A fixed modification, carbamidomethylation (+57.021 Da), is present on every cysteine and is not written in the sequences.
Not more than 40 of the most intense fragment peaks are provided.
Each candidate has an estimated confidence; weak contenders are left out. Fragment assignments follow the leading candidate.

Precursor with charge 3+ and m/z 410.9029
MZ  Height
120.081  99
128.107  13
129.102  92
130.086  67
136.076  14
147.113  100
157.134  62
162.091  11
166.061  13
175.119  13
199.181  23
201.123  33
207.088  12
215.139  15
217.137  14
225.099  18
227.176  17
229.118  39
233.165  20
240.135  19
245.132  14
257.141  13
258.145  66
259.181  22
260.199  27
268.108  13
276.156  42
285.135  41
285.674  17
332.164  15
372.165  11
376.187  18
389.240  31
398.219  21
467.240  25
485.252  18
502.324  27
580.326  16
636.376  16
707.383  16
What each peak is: y1 at 147.113, y2 at 276.156, y3 at 389.240, y4 at 502.324, b3 at 398.219, b4 at 485.252, y1-H2O at 129.102, y1-NH3 at 130.086, y2-H2O at 258.145, b4-H2O at 467.240, b5-H2O at 580.326, a2 at 233.165, internal-LL-CO at 199.181, internal-SL at 201.123, internal-HS-H2O at 207.088, internal-LM-CO at 217.137, internal-HS at 225.099, internal-LL at 227.176, internal-LM at 245.132, internal-FH-CO at 257.141, internal-FH at 285.135, internal-SLM at 332.164, internal-FHS at 372.165, imm. F at 120.081
What it could be:
#1 LFHSLMLLEK: 0.99
Mods: none | Mass error: +2.2 ppm | Explained intensity: 72% | Backbone bonds with an ion: 6 of 9 | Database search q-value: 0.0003

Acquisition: Enzyme: trypsin. The measurements used Q Exactive as the mass spectrometer and HCD for fragmentation.